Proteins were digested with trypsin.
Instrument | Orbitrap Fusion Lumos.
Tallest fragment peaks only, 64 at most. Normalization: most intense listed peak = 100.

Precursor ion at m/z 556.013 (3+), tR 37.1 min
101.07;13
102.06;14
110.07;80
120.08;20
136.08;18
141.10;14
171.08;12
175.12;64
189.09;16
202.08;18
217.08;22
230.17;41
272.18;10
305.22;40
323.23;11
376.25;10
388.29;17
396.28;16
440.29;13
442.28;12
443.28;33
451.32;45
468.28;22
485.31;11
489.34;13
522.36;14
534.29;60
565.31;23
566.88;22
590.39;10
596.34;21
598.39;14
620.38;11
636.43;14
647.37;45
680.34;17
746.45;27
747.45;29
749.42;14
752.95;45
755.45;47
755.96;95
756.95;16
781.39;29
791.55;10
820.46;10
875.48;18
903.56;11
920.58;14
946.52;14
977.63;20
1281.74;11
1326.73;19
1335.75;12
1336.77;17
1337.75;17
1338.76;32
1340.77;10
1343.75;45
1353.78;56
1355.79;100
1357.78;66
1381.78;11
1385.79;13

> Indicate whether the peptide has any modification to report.
Yes, the peptide has a TMTpro tag on the N-terminus and a TMTpro tag on K8.

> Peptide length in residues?
A total of 9 residues.

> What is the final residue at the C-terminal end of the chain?
R = arginine.

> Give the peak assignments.
175.12 → y1 +R
791.55 → y4 +ALK[+304.2071]
396.28 → y4++
566.88 → y7++ +LVE
534.29 → b2 +[+304.2071]-ND
647.37 → b3 +L
746.45 → b4 +V
875.48 → b5 +E
946.52 → b6 +A
590.39 → y2-NH3
903.56 → y5-NH3
102.06 → imm(E)
305.22 → whole tag

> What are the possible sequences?
[+304.2071]-NDLVEALK[+304.2071]R
Confidence in the match: firm, 99%
Alternatives: nothing close